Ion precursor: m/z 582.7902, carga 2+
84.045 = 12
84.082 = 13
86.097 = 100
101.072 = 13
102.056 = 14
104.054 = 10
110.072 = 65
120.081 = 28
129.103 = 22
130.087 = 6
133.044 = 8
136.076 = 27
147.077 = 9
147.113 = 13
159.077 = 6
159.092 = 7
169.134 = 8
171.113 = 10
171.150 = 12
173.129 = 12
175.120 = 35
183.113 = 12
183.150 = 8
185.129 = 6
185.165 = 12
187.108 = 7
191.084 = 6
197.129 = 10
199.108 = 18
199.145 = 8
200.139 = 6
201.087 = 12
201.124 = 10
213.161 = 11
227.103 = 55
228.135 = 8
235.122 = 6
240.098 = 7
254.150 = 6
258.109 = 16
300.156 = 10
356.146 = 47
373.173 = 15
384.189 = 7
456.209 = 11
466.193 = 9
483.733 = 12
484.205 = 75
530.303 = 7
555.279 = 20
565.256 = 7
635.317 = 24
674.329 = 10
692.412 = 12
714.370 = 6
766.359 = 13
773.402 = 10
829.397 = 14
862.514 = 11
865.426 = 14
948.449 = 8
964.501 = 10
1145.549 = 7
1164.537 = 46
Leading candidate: EAVVMPFTDR - very high, 99%
Precursor error: +1.2 ppm
Matched intensity: 17%
Cleavages seen: 5 of 9
Protein: Gramicidin S synthase 2 (grsB, A0ABY3ZD01)
Protein's organism: Streptomyces rimosus
Observed mass: 1163.566 Da
Matched peaks:
84.045 = 12 imm. E-H2O
84.082 = 13 none
86.097 = 100 none
101.072 = 13 none
102.056 = 14 a1
104.054 = 10 imm. M
110.072 = 65 none
120.081 = 28 imm. F
129.103 = 22 none
130.087 = 6 none
133.044 = 8 none
136.076 = 27 none
147.077 = 9 none
147.113 = 13 none
159.077 = 6 none
159.092 = 7 none
169.134 = 8 none
171.113 = 10 none
171.150 = 12 none
173.129 = 12 none
175.120 = 35 y1
183.113 = 12 none
183.150 = 8 none
185.129 = 6 none
185.165 = 12 none
187.108 = 7 none
191.084 = 6 none
197.129 = 10 none
199.108 = 18 none
199.145 = 8 none
200.139 = 6 none
201.087 = 12 b2
201.124 = 10 none
213.161 = 11 none
227.103 = 55 none
228.135 = 8 none
235.122 = 6 none
240.098 = 7 none
254.150 = 6 none
258.109 = 16 none
300.156 = 10 b3
356.146 = 47 none
373.173 = 15 none
384.189 = 7 none
456.209 = 11 none
466.193 = 9 none
483.733 = 12 none
484.205 = 75 none
530.303 = 7 none
555.279 = 20 none
565.256 = 7 none
635.317 = 24 y5
674.329 = 10 none
692.412 = 12 none
714.370 = 6 none
766.359 = 13 y6
773.402 = 10 none
829.397 = 14 none
862.514 = 11 none
865.426 = 14 y7
948.449 = 8 none
964.501 = 10 y8
1145.549 = 7 none
1164.537 = 46 none

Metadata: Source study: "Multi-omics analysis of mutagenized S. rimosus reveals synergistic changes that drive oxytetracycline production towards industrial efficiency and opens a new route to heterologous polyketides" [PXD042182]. The sample under study is from Streptomyces rimosus subsp. rimosus. Recorded for this sample: material: cells. Protease used: trypsin. Spectrometer: Q Exactive HF. Fragments with a clear isotope pattern were recalculated as singly charged ions.